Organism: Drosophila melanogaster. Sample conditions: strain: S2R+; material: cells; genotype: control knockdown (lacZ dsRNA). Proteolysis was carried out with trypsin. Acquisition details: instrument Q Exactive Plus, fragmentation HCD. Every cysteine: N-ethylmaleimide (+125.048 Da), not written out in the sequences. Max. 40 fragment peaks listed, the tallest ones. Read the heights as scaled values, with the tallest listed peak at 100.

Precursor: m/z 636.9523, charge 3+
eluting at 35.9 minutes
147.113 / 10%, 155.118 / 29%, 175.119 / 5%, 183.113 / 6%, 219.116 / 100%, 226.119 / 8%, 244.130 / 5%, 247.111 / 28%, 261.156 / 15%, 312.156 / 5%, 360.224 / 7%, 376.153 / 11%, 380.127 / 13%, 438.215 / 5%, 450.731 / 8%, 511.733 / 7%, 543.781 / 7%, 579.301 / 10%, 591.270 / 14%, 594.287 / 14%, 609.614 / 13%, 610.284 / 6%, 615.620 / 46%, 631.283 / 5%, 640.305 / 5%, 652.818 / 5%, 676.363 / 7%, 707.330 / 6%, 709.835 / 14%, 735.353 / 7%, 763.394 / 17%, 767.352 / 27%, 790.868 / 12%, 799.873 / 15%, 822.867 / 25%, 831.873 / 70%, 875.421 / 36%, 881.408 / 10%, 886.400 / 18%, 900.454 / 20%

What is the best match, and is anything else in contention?
  M[+15.9949]VEDNM[+15.9949]ASVHSTSQVNK: 99%

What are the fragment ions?
y1 (147.113) | b2-CH4SO (183.113) | a2 (219.116) | y2-NH3 (244.130) | b2 (247.111) | y2 (261.156) | b3-CH4SO (312.156) | y3 (360.224) | b3 (376.153) | y8^2+ (450.731) | y10^2+ (543.781) | y11^2+ (579.301) | prec-CH4SO^3+ (615.620) | prec-NH3^3+ (631.283) | y12^2+ (652.818) | y6 (676.363) | y13^2+ (709.835) | y14-CH4SO^2+ (735.353) | y7 (763.394) | y14^2+ (767.352) | y15-CH4SO^2+ (799.873) | y15-H2O^2+ (822.867) | y15^2+ (831.873) | y16^2+ (881.408) | y8 (900.454)

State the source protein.
Protein purity of essence (poe, Q9VLT5), residues 3909 to 3925.

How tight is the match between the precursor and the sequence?
A theoretical m/z of 636.9524 puts the error at -0.1 ppm.